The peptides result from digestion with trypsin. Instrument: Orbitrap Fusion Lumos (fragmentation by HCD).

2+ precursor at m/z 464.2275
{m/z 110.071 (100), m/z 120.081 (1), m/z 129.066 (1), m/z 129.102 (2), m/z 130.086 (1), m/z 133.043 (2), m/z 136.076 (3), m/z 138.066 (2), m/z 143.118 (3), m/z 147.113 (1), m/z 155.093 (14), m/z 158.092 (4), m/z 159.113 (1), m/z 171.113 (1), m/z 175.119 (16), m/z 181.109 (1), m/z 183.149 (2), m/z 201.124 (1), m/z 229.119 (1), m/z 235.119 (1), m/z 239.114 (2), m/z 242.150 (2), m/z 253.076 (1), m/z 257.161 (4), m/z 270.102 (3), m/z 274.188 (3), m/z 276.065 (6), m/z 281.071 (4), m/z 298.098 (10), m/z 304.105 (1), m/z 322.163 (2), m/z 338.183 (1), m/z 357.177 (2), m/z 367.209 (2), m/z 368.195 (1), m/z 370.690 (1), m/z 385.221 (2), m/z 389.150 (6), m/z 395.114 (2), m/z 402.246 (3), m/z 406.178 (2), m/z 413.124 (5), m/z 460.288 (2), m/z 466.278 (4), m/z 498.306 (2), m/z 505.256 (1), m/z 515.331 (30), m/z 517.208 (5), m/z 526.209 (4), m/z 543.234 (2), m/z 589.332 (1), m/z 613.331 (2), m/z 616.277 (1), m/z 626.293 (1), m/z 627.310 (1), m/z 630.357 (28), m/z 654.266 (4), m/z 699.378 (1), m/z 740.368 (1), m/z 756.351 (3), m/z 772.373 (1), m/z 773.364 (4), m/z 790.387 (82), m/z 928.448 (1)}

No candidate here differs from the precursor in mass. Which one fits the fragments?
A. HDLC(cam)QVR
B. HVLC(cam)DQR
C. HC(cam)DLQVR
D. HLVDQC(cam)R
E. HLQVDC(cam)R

Option C.

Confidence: 0.99
Assigned peaks:
- 110.071: Imm-H
- 790.387: y6
- 515.331: y4
- 630.357: y5
- 175.119: y1
- 298.098: b2
- 276.065: int(C(cam)D)
- 389.150: int(C(cam)DL)
- 413.124: b3
- 517.208: int(C(cam)DLQ)
- 158.092: y1-NH3
- 526.209: b4
- 773.364: y6-NH3
- 257.161: y2-NH3
- 654.266: b5
- 402.246: y3
- 274.188: y2
- 270.102: a2
- 395.114: b3-H2O
- 133.043: Imm-C(cam)
- 385.221: y3-NH3
- 357.177: int(DLQ)
- 242.150: int(LQ)
- 613.331: y5-NH3
- 498.306: y4-NH3
- 201.124: int(DL-CO)
- 772.373: y6-H2O
- 229.119: int(DL)